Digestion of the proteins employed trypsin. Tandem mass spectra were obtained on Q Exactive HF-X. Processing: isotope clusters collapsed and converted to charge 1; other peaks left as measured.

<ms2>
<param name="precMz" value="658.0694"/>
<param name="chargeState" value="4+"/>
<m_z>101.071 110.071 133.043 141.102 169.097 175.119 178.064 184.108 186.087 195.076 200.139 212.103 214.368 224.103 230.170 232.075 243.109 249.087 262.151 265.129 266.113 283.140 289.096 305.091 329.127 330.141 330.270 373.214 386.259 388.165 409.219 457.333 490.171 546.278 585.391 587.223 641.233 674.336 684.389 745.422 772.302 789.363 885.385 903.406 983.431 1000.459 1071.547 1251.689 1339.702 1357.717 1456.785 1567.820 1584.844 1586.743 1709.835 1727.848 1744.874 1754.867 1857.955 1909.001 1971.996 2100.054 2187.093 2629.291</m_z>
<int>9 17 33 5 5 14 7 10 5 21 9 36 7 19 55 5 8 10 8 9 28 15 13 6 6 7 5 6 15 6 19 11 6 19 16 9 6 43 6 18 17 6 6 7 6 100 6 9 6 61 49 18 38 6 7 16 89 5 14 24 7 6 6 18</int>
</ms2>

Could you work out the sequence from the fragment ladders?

In neutral form, the 4+ precursor at m/z 658.0694 has a mass of 2628.248 Da.

y series (read from the C-terminus; start 19.018, water plus a proton):
y1 175.119: +156.101 = R
y2 262.151: +87.032 = S
y3 409.219: +147.068 = F
y4 546.278: +137.059 = H
y5 674.336: +128.058 = Q
y6 789.363: +115.027 = D
y7 903.406: +114.043 = N
y8 1000.459: +97.053 = P
y9 1357.717: +357.258 = K(+229.16)
y10 1456.785: +99.068 = V
y11 1584.844: +128.059 = Q
y12 1744.874: +160.030 = C(+57.02)
y13 1857.955: +113.081 = L/I
y14 1971.996: +114.041 = N
y? 2100.054: +128.058 = a gap consistent with Q, or A + G
y? 2187.093: +87.039 = S
Between the last y ion and the whole peptide (MH+): 442.16 = a gap of unknown composition

From the N-terminus, the b series, with one proton (1.007) as its origin:
b2 212.103: +211.096 = a gap consistent with N + P
b3 283.140: +71.037 = A
b? 587.223: +304.083 = a gap of unknown composition
b? 772.302: +185.079 = a gap consistent with A + N, or G + Q
b? 885.385: +113.083 = L/I

From b 283.140, y 2187.093 and the neutral mass: 160.03 = C(+57.02)
From b 587.223, y 2100.054 and the neutral mass: 57.01 = G
From b 587.223, y 1971.996 and the neutral mass: 71.04 = A

Reading, N- to C-terminus: [211.096 Da]AC[Carbamidomethyl]SGANLC[Carbamidomethyl]QVK[TMT6plex]PNDQHFSR (unresolved stretches are given as masses). Each L may be isoleucine.

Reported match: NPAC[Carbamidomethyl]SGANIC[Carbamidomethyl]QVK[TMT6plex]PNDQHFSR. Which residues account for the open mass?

NP weighs 211.096, for the gap of 211.096.
The peptide's calculated mass is 2628.249 Da.

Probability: 99%
Peak labels:
ion	m/z
y8	1000.459
y12	1744.874
y9	1357.717
cleaved tag	230.170
y10	1456.785
y5	674.336
y11	1584.844
b2	212.103
imm C(cam)	133.043
b3-NH3	266.113
b2-NH3	195.076
y4	546.278
y3	409.219
internal-C[Carbamidomethyl]QVK[TMT6plex]	745.422
y11-NH3	1567.820
imm H	110.071
b8	772.302
y12-NH3	1727.848
internal-QVK[TMT6plex]	585.391
b3	283.140
y1	175.119
y13	1857.955
internal-C[Carbamidomethyl]Q	289.096
internal-VK[TMT6plex]	457.333
a2	184.108
b6	587.223
b3-H2O	265.129
imm Q	101.071
internal-GAN	243.109
y2	262.151
y14	1971.996
y7	903.406
b14-NH3	1709.835
internal-SGAN	330.141
internal-PAC[Carbamidomethyl]	329.127
b7-NH3	641.233
y6	789.363
b9	885.385
y16	2100.054
y9-H2O	1339.702
y8-NH3	983.431
internal-C[Carbamidomethyl]SG	305.091
internal-K[TMT6plex]PND	684.389
internal-NIC[Carbamidomethyl]	388.165
y17	2187.093
internal-AC[Carbamidomethyl]	232.075
internal-PA-CO	141.102
internal-AN	186.087
internal-PA	169.097